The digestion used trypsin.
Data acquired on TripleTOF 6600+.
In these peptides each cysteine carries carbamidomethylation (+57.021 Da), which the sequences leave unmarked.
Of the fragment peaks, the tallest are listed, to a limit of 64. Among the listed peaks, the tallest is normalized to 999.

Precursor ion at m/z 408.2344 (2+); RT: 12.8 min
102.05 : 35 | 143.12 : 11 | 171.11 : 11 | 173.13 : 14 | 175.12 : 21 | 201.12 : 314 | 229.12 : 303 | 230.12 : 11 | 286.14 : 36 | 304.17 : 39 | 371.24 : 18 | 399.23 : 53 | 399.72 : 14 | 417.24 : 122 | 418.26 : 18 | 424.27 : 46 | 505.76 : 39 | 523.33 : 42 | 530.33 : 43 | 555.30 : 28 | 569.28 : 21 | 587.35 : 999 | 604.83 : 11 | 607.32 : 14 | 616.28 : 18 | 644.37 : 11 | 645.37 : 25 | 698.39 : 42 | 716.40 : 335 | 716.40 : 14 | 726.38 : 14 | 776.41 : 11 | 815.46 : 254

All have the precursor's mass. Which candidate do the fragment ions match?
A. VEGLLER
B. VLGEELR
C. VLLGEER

VEGLLER, labeled A.

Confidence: 0.99
Ions assigned: 175.12 -> y1 +R | 304.17 -> y2 +E | 417.24 -> y3 +L | 530.33 -> y4 +L | 587.35 -> y5 +G | 716.40 -> y6 +E | 229.12 -> b2 +VE | 286.14 -> b3 +G | 399.23 -> b4 +L | 698.39 -> y6-H2O | 201.12 -> a2 | 399.72 -> prec-NH3++ | 815.46 -> prec | 171.11 -> GL internal | 102.05 -> E immonium